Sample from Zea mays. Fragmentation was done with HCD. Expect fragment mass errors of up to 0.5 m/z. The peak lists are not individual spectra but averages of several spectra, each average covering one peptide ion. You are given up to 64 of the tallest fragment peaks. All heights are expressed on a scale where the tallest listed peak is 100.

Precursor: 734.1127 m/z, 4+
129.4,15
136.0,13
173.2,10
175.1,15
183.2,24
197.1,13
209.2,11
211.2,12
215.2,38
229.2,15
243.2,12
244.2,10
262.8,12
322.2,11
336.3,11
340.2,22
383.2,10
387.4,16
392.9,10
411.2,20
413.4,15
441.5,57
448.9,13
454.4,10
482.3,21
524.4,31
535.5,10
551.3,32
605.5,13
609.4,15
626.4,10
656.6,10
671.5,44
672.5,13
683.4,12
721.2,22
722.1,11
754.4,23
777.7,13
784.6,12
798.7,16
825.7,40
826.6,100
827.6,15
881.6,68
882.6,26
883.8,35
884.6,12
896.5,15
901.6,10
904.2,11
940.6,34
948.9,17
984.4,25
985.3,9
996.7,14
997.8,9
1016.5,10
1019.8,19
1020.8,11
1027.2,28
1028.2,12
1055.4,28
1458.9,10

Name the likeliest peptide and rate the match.
1. SDHAAGSGAAAAATQAHFDSIDPLFHVLR (confidence 99%)

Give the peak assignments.
m/z 175.1: y1 or a2
m/z 262.8: y4 2+
m/z 322.2: b3-H2O
m/z 336.3: y5 2+
m/z 340.2: b3
m/z 387.4: y3
m/z 392.9: y6 2+
m/z 411.2: b4
m/z 413.4: b10 2+
m/z 441.5: y7 2+
m/z 448.9: b11 2+
m/z 482.3: b5
m/z 524.4: y4
m/z 626.4: b7
m/z 656.6: y11 2+ or y17 3+
m/z 671.5: y5
m/z 672.5: y5 13C
m/z 683.4: b8
m/z 754.4: b9
m/z 784.6: y6
m/z 798.7: y13 2+
m/z 881.6: y7
m/z 882.6: y7 13C
m/z 896.5: b11
m/z 904.2: b20-H2O 2+
m/z 948.9: y16 2+
m/z 984.4: y17 2+
m/z 996.7: y8
m/z 997.8: y8 13C
m/z 1019.8: y18 2+
m/z 1027.2: b22 2+
m/z 1055.4: y19 2+
m/z 1458.9: y12

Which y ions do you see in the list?
y3, y4, y5, y6, y7, y8, y12, y13, y16, y17, y18 and y19.

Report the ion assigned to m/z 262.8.
The m/z 262.8 peak is y4 2+, meaning the last 4 residues (HVLR), charge 2+.

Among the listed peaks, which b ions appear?
b3, b4, b5, b7, b8, b9, b10, b11 and b22.